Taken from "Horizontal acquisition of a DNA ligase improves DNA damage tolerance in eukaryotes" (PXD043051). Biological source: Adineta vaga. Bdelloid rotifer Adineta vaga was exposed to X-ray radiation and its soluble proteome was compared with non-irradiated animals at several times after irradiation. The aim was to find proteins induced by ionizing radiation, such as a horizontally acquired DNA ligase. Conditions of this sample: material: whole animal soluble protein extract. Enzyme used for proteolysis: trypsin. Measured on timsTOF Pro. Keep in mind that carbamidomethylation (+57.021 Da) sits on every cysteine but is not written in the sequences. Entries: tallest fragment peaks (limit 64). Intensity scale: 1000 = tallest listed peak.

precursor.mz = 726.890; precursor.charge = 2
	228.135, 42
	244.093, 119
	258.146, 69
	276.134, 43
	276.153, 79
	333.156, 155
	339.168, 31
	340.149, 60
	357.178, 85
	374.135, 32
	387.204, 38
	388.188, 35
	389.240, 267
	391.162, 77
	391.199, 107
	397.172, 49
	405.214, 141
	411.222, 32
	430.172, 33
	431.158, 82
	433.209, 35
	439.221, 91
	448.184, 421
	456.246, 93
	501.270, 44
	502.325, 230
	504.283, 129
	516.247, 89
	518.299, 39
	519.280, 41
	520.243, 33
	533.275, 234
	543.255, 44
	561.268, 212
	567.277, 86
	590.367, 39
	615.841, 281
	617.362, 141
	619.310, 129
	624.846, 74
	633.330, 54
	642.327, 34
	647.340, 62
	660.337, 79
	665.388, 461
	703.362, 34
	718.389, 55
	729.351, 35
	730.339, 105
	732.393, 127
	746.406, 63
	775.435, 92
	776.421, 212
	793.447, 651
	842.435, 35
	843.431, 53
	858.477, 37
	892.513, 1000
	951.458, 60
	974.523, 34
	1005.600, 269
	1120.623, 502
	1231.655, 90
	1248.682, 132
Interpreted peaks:
228.135,VQ internal
244.093,QD internal
258.146,y2-H2O
276.134,FQ internal
276.153,y2
333.156,b3
357.178,QDI internal
389.240,y3
391.162,FQD internal
391.199,VQY internal
405.214,QYL internal
430.172,b4-H2O
431.158,b4-NH3
448.184,b4
456.246,QDIV internal
502.325,y4
504.283,IVQY internal
518.299,QYLL internal
519.280,YLLE internal
533.275,a5
543.255,b5-H2O
561.268,b5
615.841,y10-H2O^2+
624.846,y10^2+
642.327,b6-H2O
660.337,b6
665.388,y5
775.435,y6-H2O
776.421,y6-NH3
793.447,y6
892.513,y7
951.458,b8
1005.600,y8
1120.623,y9
1231.655,y10-NH3
1248.682,y10
Top candidate: GFQDIVQYLLEK
Certainty: possible, 50%
Other possibilities: GFQDIVQYLIEK - possible, 50%